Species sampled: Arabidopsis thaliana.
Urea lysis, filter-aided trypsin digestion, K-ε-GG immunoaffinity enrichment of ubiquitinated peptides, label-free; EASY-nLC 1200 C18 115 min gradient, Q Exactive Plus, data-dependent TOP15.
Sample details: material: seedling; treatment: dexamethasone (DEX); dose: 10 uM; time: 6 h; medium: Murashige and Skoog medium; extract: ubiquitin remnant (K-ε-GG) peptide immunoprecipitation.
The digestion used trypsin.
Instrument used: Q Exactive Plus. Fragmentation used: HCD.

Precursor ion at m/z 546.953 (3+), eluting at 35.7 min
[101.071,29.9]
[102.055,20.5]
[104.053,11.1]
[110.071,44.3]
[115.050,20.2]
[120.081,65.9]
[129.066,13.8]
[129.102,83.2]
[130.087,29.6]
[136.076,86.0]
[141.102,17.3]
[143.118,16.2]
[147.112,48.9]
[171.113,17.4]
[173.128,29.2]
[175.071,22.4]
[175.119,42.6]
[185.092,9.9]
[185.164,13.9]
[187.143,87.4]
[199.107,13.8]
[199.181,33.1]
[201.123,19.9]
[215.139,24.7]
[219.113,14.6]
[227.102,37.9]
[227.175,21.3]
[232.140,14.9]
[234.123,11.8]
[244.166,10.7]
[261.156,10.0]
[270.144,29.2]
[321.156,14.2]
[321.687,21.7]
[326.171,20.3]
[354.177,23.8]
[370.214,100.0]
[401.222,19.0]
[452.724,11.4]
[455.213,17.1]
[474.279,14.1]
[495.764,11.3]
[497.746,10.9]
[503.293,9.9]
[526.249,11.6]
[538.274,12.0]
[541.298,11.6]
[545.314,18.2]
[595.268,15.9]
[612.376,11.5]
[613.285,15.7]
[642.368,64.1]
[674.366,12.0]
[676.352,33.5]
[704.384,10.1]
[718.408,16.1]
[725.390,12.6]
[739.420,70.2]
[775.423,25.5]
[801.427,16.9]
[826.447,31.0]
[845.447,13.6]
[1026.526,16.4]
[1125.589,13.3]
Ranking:
  SSLPEVEASPPAGK(+114.04)R (prob. 0.99)
Modified residues: a diglycine remnant of ubiquitin on K14
Molecular formula: C69H115N21O25
Observed mass: 1637.837 Da
Peaks accounted for: y6^2 370.214, y6 739.420, y5 642.368, y1 175.119, y12^2 676.352, y7 826.447, b3-H2O 270.144, b2 175.071, y5^2 321.687, immonium E 102.055, int. PEV 326.171, y4 545.314, int. PEVE 455.213, y9 1026.526, int. PEVEAS 613.285, y3 474.279, y10 1125.589, int. PEVEA 526.249